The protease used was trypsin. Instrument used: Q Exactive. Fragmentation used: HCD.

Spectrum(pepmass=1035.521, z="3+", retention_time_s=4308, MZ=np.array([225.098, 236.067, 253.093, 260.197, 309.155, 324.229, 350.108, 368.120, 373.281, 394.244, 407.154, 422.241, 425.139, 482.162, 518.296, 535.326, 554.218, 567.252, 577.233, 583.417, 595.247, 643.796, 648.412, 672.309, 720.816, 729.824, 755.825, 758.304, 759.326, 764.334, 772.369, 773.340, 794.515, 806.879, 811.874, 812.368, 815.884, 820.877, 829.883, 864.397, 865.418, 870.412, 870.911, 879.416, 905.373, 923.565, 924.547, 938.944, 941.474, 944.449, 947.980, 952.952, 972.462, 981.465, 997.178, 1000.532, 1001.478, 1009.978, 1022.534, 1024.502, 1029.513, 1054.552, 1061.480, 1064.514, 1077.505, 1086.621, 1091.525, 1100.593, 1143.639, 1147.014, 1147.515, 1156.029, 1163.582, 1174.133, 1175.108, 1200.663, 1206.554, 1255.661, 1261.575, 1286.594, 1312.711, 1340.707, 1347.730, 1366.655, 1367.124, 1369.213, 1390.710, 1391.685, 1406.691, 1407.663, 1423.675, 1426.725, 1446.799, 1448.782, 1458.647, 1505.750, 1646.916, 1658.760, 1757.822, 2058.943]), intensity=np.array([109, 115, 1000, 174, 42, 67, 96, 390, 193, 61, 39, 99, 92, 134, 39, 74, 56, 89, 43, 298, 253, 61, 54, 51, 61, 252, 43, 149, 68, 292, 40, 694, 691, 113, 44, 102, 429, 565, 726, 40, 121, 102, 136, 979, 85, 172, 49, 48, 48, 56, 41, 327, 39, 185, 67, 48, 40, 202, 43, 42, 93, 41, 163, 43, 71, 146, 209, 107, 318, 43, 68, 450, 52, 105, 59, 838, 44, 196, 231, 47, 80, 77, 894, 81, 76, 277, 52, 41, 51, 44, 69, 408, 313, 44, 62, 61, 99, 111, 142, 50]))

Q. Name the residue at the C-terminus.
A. K = lysine.

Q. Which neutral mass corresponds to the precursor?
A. 3103.541 Da, where the mass equals 3 times (m/z − 1.00728).

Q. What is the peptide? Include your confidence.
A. DHDGGLYFRPQGDSIVFGGYEPNPILLK
Probability correct: 99%

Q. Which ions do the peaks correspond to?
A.
225.098 a2+
253.093 b2+
260.197 y2+
309.155 int(PNP)
324.229 int(PIL)
350.108 b3-H2O+
368.120 b3+
373.281 y3+
407.154 int(GGYE)
422.241 int(PNPI)
425.139 b4+
482.162 b5+
535.326 int(PNPIL)
567.252 a6+
577.233 b6-H2O+
583.417 y5+
595.247 b6+
643.796 b11++
648.412 int(PNPILL)
672.309 b12++
720.816 b13-H2O++
729.824 b13++
758.304 b7+
764.334 b14-H2O++
773.340 b14++
794.515 y7+
820.877 b15-H2O++
829.883 b15++
870.412 b16-H2O++
870.911 b16-NH3++
879.416 b16++
905.373 b8+
923.565 y8+
944.449 b17-NH3++
952.952 b17++
972.462 b18-H2O++
981.465 b18++
997.178 y27+++
1009.978 b19++
1022.534 y19++
1029.513 precursor-H2O+++
1061.480 b9+
1086.621 y9+
1100.593 y20++
1143.639 y10+
1147.014 b21-H2O++
1147.515 b21-NH3++
1156.029 b21++
1174.133 y21++
1200.663 y11+
1255.661 y22++
1261.575 b23++
1286.594 b11+
1340.707 y24++
1347.730 y12+
1366.655 b25++
1369.213 y25++
1426.725 y26++
1446.799 y13+
1458.647 b13+
1646.916 y15+
1658.760 b15+
1757.822 b16+